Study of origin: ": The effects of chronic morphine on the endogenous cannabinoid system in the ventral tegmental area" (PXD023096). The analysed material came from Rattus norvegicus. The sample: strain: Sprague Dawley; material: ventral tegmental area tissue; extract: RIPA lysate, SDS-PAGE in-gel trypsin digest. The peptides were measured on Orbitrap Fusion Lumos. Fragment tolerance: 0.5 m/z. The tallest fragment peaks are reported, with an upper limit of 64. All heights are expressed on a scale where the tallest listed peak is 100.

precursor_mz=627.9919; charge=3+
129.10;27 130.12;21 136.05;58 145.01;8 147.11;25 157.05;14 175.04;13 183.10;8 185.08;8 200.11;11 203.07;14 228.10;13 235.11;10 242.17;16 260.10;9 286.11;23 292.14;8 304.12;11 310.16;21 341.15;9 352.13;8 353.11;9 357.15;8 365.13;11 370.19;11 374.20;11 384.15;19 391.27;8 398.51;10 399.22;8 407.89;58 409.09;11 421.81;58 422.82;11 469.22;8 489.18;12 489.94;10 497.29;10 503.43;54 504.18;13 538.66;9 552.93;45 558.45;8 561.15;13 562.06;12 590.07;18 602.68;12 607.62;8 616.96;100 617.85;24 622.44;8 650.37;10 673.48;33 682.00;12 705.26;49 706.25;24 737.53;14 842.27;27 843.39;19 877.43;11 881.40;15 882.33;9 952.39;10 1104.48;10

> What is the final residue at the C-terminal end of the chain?
K, that is, lysine.

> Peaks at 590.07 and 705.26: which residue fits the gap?
They sit 115.19 apart, and that matches aspartate (D) (residue mass 115.03).

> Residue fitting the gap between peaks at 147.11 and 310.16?
The residue matching the gap of 163.05 is tyrosine (Y), residue mass 163.06.

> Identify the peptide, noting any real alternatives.
(pyro)-QPRPQDHYVQLQVYK - 99%

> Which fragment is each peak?
147.11 y1
310.16 y2
650.37 y5
877.43 y7
365.13 b3
183.10 b3(2+)
590.07 b5
705.26 b6
353.11 b6(2+)
842.27 b7
421.81 b7(2+)
503.43 b8(2+)
1104.48 b9
552.93 b9(2+)
616.96 b10(2+)
673.48 b11(2+)
737.53 b12(2+)
129.10 y1-H2O
292.14 y2-H2O
391.27 y3-H2O
136.05 Y immonium
706.25 b6 iso1
843.39 b7 iso1